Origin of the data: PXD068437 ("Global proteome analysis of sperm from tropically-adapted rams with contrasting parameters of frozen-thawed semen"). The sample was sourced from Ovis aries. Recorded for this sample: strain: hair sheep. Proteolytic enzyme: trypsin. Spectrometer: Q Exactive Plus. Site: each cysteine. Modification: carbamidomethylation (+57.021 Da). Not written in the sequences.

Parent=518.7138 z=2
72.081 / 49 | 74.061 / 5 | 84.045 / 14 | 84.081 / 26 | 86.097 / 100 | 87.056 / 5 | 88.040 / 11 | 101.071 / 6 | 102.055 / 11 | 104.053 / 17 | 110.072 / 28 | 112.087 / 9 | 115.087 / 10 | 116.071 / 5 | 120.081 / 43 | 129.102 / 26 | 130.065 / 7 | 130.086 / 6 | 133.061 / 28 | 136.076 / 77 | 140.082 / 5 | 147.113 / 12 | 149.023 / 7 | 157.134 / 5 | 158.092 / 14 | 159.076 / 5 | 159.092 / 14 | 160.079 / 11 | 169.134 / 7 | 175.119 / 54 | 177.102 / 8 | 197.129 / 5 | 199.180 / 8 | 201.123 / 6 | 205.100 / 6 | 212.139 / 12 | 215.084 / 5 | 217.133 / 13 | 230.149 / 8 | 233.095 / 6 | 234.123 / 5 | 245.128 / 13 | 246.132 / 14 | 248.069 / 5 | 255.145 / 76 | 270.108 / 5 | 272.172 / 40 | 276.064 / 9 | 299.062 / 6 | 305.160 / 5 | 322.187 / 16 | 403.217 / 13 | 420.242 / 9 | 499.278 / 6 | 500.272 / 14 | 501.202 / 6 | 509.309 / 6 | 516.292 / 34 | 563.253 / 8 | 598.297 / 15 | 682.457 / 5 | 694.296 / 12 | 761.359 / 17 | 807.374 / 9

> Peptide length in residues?
The peptide is 7 residues long.

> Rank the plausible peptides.
DCYFEFR
Assignment confidence: fairly confident

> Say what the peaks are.
84.05  imm. E-H2O
88.04  a1
102.06  imm. E
112.09  imm. R-NH3
120.08  imm. F
136.08  imm. Y
158.09  y1-NH3
175.12  y1
248.07  a2
276.06  b2
305.16  y2-NH3
322.19  y2
598.30  y4
761.36  y5

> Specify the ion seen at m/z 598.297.
The peak at m/z 598.297 belongs to y4, i.e. the last 4 residues (FEFR), charge 1+.